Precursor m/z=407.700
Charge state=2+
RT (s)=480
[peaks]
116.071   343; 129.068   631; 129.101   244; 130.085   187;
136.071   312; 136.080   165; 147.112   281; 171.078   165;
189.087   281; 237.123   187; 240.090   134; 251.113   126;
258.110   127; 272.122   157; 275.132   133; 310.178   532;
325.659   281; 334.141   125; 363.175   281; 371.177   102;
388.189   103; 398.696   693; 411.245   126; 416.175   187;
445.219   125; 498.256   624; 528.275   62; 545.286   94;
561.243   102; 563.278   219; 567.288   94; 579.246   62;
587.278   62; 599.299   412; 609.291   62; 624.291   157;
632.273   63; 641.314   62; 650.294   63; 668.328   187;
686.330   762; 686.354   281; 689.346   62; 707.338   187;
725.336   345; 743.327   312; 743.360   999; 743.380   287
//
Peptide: AGSTSTYK - high, 99%
Modifications: none; Chemical formula: C34H55N9O14; Explained intensity: 58%; Precursor neutral mass: 813.385 Da
Annotated peaks: 147.112 y1 | 310.178 y2 | 498.256 y4 | 599.299 y5 | 686.330 y6 | 743.360 y7 | 129.068 b2 | 129.101 y1-H2O | 130.085 y1-NH3 | 668.328 y6-H2O | 725.336 y7-H2O | 363.175 y7-H2O++ | 650.294 b7-H2O | 398.696 p-H2O++ | 171.078 internal ST-H2O | 189.087 internal ST

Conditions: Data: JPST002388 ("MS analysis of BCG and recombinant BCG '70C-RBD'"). Peptides were generated by digestion with trypsin. MS instrument: TripleTOF 5600.